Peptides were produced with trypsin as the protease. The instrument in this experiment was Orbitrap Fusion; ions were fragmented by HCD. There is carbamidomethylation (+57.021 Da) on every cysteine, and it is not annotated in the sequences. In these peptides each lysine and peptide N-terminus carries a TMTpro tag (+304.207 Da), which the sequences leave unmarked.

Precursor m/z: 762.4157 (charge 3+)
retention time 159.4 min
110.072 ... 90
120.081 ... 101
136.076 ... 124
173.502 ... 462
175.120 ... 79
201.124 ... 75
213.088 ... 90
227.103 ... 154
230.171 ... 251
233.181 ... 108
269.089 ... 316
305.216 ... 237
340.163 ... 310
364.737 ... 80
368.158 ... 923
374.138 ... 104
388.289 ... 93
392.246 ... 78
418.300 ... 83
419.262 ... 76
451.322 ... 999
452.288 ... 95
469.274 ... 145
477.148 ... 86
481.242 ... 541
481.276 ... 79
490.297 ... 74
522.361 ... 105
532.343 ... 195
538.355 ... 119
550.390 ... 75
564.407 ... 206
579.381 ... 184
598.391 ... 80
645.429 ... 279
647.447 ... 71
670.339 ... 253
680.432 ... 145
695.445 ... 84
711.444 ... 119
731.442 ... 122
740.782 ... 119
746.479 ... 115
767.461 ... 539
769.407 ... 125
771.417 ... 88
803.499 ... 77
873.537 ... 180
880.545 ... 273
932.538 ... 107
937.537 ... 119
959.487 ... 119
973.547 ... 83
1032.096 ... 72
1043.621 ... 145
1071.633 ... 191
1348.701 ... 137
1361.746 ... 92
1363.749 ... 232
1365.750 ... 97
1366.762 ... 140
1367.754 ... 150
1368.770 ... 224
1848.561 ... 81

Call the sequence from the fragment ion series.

The precursor appears at m/z 762.4157 with charge 3+; its neutral mass is 2284.225 Da.

y series, C-terminal end first, starting from the mass of water plus a proton (19.018):
y1 451.322: +432.304 = K(+304.21)
y2 564.407: +113.085 = L/I
y3 711.444: +147.037 = M(+15.99)
y5 937.537: +226.093 = perhaps E + P (order unknown)
From the last y ion to the whole peptide (MH+): 1347.70 = an open gap

b series from the N-terminal end, starting value H+ (1.007):
b1 419.262: +418.255 = N with the terminal +304.21
b2 532.343: +113.081 = L/I
b3 645.429: +113.086 = L/I
b4 746.479: +101.050 = T
b5 803.499: +57.020 = G
b6 932.538: +129.039 = E
b? 1348.701: +416.163 = an open gap

These singly charged ions give only part of the sequence: NLLTGE[416.163 Da][226.093 Da]M[Oxidation]LK. Read L as L or I.

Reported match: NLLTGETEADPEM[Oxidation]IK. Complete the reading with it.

416.163: TEAD, 416.154 by calculation
226.093: PE, 226.095 by calculation
The whole peptide comes to 2284.212 Da, against 2284.225 measured.

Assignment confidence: 90%
Assignments:
451.322  y_1 +K
564.407  y_2 +I
711.444  y_3 +M[Oxidation]
937.537  y_5 +PE
469.274  y_5^2
419.262  b_1 +N
532.343  b_2 +L
645.429  b_3 +L
746.479  b_4 +T
803.499  b_5 +G
932.538  b_6 +E
1348.701  b_10
647.447  y_3-64
873.537  y_5-64
374.138  internal-PEM[Oxidation]
305.216  whole tag